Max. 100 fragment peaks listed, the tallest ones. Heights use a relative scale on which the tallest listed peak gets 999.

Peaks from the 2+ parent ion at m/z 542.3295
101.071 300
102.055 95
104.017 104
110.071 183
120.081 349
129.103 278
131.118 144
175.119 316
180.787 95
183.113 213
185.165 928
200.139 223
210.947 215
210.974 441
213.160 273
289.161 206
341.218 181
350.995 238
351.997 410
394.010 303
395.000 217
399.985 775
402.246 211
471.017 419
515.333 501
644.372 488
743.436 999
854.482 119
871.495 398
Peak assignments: y1 = 175.119, y2 = 289.161, y3 = 402.246, y4 = 515.333, y5 = 644.372, y6 = 743.436, y7 = 871.495, b2 = 213.160, b3 = 341.218, a2 = 185.165, imm(Q) = 101.071, imm(E) = 102.055
Shortlist:
* VLQVELINR: very strong, 99%
Mods: none
Formula: C48H86N14O14
Explained intensity: 51%
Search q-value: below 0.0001

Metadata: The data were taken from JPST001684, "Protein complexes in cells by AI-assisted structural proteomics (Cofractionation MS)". The sample analysed here came from Bacillus subtilis subsp. subtilis str. 168. Sample conditions: strain: 168. The protease used was trypsin. Acquisition was done on Q Exactive.